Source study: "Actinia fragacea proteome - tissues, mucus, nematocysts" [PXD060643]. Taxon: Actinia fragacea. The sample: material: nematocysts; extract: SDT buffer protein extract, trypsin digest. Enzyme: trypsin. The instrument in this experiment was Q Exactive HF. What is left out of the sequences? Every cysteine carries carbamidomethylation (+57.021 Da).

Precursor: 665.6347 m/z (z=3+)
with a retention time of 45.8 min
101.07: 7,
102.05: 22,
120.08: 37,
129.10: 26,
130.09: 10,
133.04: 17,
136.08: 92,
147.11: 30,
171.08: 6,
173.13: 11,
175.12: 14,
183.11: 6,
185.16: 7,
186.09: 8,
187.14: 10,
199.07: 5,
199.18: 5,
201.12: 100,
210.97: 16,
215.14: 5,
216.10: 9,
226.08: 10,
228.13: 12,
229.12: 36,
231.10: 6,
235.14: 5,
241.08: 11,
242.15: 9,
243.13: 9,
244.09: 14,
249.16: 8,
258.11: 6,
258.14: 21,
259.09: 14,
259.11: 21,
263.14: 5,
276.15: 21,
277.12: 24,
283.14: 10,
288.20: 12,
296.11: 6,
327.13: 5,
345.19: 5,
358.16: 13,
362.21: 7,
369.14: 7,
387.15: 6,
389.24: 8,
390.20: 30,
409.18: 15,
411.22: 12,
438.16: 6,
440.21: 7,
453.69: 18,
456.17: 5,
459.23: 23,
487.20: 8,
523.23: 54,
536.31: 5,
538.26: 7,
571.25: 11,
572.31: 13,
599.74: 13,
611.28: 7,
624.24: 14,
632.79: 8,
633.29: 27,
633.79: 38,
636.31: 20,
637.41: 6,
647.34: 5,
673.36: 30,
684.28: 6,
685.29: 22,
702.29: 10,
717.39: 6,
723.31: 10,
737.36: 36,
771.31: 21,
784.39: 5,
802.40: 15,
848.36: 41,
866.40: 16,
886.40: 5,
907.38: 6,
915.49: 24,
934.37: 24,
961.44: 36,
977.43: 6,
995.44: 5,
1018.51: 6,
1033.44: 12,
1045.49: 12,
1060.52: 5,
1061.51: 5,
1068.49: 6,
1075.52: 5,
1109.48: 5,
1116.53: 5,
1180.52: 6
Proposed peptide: DLEEQSLANEETINSM[+15.9949]R
Est. probability: 99%
PTMs: oxidation on M16
Monoisotopic mass: 1993.8899 Da
Precursor error: -3.8 ppm
Cleavages seen: 13 of 16
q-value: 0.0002
Observed mass: 1993.882 Da
Order taken from the database: D1-L2, Q5-S6, S15-M16
Fragment annotation:
a2: 201.12
y4: 523.23
b2: 229.12
y6: 737.36
y6-CH4SO: 673.36
y4-CH4SO: 459.23
Imm-E: 102.05
y5: 636.31
y7: 866.40
y3: 409.18
y7-CH4SO: 802.40
y1: 175.12
b3: 358.16
y5-CH4SO: 572.31
y9-CH4SO: 1045.49
b6: 702.29
b4: 487.20
internal EEQ-H2O: 369.14
Imm-Q: 101.07
y10: 1180.52
b6-H2O: 684.28
internal EEQ: 387.15
y8-H2O: 977.43
y8: 995.44
y10-CH4SO: 1116.53
y9: 1109.48
y3-CH4SO: 345.19